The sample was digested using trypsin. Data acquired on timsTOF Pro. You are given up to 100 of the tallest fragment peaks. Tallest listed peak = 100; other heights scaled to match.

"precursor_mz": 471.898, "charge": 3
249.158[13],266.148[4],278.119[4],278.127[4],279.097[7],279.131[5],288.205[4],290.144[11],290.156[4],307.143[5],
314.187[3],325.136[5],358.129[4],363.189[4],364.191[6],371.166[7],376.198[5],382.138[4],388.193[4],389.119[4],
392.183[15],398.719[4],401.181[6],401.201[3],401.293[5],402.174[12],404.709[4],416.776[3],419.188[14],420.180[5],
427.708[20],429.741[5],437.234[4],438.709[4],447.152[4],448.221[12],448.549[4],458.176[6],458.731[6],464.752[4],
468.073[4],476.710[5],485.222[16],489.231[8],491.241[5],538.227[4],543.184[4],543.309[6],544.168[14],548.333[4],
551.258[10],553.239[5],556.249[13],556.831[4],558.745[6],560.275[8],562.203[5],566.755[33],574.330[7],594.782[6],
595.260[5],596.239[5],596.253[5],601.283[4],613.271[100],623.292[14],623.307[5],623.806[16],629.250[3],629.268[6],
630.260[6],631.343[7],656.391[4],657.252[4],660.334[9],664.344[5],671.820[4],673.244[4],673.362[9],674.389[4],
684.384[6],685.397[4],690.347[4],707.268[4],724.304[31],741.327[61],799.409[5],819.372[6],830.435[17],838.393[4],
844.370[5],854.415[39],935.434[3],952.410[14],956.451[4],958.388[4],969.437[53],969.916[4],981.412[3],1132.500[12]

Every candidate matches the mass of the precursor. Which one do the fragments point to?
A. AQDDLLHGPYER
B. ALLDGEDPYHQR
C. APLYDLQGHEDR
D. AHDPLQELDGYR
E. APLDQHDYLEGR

C fits best.

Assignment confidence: 0.99
What each peak is:
279.097  internal-YD
290.144  y_2
307.143  y_5^2+
371.166  y_6^2+
382.138  internal-HED
392.183  internal-LYD
401.181  y_3-18
419.188  y_3
427.708  y_7^2+
476.710  y_8-17^2+
485.222  y_8^2+
489.231  internal-PLYD
538.227  y_4-18
556.249  y_4
560.275  b_5
566.755  y_9^2+
595.260  y_5-18
596.239  y_5-17
613.271  y_5
623.292  y_10^2+
671.820  y_11^2+
673.362  b_6
724.304  y_6-17
741.327  y_6
854.415  y_7
952.410  y_8-17
969.437  y_8
1132.500  y_9